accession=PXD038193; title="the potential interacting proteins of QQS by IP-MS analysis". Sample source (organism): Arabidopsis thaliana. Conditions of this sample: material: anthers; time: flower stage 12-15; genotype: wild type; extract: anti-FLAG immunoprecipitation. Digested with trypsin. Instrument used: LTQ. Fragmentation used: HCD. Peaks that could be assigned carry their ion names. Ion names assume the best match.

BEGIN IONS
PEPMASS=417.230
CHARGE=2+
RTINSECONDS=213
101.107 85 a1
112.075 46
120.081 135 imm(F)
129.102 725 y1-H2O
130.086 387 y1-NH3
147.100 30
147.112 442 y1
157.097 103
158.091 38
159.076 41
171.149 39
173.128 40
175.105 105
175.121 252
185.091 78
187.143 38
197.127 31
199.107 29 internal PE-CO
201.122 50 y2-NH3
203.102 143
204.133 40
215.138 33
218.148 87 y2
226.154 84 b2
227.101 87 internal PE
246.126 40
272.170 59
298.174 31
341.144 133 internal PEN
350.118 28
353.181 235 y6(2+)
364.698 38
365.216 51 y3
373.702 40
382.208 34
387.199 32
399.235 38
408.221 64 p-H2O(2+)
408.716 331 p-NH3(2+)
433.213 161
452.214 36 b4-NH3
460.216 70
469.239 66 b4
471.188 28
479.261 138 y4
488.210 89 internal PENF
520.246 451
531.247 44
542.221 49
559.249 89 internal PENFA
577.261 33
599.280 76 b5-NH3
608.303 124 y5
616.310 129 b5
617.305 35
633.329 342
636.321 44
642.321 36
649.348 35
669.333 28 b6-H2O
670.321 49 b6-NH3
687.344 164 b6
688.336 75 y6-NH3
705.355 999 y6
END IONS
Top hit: KPENFAK (very high, 99%)
Chemical formula: C38H60N10O11; Intensity explained: 65%; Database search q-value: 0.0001; Measured neutral mass: 832.445 Da; Stretches of unproven order: none